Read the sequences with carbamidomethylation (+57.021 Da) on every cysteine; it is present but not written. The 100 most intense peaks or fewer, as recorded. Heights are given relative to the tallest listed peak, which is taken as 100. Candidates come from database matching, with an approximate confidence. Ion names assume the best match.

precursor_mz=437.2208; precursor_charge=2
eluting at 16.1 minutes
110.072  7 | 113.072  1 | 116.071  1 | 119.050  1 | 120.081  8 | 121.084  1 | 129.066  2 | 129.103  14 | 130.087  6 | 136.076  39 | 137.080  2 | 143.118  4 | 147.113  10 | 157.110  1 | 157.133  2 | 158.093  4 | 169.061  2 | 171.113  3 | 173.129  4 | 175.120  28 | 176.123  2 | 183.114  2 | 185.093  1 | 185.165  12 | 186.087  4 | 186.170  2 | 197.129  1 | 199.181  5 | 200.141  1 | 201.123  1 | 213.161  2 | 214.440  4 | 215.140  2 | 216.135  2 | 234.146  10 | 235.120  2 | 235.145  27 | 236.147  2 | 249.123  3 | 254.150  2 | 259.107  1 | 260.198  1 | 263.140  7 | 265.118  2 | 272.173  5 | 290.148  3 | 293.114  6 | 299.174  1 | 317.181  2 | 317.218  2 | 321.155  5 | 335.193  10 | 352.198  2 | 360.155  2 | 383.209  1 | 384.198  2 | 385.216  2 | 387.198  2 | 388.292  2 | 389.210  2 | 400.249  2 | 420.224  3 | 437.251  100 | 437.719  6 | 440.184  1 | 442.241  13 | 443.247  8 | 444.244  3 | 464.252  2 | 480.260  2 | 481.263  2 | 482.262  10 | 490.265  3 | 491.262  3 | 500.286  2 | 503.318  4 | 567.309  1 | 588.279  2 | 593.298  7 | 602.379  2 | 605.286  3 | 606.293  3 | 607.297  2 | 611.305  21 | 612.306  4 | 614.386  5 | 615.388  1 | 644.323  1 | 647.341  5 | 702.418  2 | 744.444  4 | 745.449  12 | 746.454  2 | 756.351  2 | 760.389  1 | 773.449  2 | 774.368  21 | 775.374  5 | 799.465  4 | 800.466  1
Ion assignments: 120.081 imm(F) | 121.084 imm(F) iso1 | 129.103 y1-H2O | 130.087 y1-NH3 | 136.076 imm(Y) | 137.080 imm(Y) iso1 | 147.113 y1 | 216.135 y2-H2O | 234.146 y2 | 235.145 a2 | 236.147 a2 iso1 | 249.123 int. FT | 263.140 b2 | 265.118 int. YE-CO | 293.114 int. YE | 317.181 y3-H2O | 335.193 y3 | 440.184 int. YEF | 464.252 y4-H2O | 482.262 y4 | 593.298 y5-H2O | 611.305 y5 | 612.306 y5 iso1 | 756.351 y6-H2O | 774.368 y6 | 775.374 y6 iso1
Rank 1: VYEFTSK (confidence 0.99)
Mods: none; Molecular formula: C41H60N8O13; Intensity explained: 40%; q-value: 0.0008; Source protein: UDP-glucuronosyltransferase (ugt2b6, A8WGC1); Protein positions: 109-115; Taxon: Danio rerio; Observed mass: 872.427 Da

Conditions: Organism(s): Danio rerio. Experimental condition: material: gastrointestinal tract. Protease for the digest: trypsin. MS2 spectra: HCD, acquired on Q Exactive HF.